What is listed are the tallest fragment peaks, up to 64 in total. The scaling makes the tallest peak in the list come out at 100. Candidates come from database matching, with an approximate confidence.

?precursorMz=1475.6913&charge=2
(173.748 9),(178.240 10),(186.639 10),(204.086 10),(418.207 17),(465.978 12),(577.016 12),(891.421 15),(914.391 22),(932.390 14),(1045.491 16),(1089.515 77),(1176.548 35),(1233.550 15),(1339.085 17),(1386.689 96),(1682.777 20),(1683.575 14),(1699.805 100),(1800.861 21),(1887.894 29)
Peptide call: NSVDTATSSSLSTPSEPLSPTSSLGEERN (highly likely, 90%)
Chemical formula: C119H196N34O53
Calculated monoisotopic mass: 2949.3687 Da
Explained intensity: 80%
Bonds covered: 8 of 28
Precursor neutral mass: 2949.368 Da
Ions assigned: {"y3": 418.207, "y8": 891.421, "y10": 1089.515, "y11": 1176.548, "y13": 1386.689, "y16": 1699.805, "y17": 1800.861, "y18": 1887.894, "y16-NH3": 1682.777, "b10-H2O": 932.390, "b11-H2O": 1045.491, "b13-H2O": 1233.550}

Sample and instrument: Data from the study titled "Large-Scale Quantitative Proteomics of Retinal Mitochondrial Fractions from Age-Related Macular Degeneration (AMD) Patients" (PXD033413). Organism(s): Homo sapiens. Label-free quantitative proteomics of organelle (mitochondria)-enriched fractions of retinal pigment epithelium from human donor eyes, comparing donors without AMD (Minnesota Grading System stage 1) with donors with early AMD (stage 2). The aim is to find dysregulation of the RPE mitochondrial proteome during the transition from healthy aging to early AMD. Sample conditions: material: retinal pigment epithelium, organelle-enriched fraction; clinical group: no AMD (Minnesota Grading System stage 1). Protein digestion was performed with trypsin. These spectra were measured on Orbitrap Fusion Lumos.